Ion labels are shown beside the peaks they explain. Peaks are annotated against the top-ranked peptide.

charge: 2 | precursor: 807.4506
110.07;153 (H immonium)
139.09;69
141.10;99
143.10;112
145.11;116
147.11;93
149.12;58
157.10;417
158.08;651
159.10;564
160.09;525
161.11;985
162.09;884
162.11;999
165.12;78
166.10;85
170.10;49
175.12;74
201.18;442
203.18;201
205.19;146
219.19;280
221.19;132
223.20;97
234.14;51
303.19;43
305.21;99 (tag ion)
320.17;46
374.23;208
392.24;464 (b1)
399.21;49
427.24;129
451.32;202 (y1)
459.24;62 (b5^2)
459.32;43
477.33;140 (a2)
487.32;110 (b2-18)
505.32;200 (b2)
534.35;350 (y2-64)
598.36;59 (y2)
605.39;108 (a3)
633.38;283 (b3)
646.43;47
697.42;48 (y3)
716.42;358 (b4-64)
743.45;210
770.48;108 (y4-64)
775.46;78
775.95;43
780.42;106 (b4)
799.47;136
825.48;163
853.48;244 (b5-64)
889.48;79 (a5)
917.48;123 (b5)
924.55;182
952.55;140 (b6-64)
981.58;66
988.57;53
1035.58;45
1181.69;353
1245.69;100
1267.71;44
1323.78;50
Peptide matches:
- [iTRAQ8plex]-SIQM[Oxidation]HVM[Oxidation]K[iTRAQ8plex] [99%]
PTMs: an iTRAQ 8-plex tag on the N-terminus, oxidation on M4, oxidation on M7 and an iTRAQ 8-plex tag on K8; Formula: C55[13C]14H120N18[15N]2O19S2; Monoisotopic mass: 1612.8890 Da; Precursor error: -1.5 ppm; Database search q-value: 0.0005; Protein: CS domain-containing protein (PHATRDRAFT_42757, B7FPF4); Protein positions: 76-83; Observed mass: 1612.887 Da

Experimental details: Material from Phaeodactylum tricornutum was analysed. The diatom Phaeodactylum tricornutum was grown under varying iron levels over a diel cycle, or under short-term nitrogen changes with different nitrogen sources. The proteome and phosphoproteome were profiled with iTRAQ labelling to find phosphorylation changes tied to nutrient status. Recorded for this sample: material: cells. Enzymatic digestion was performed using trypsin. Spectra from LTQ Orbitrap Velos.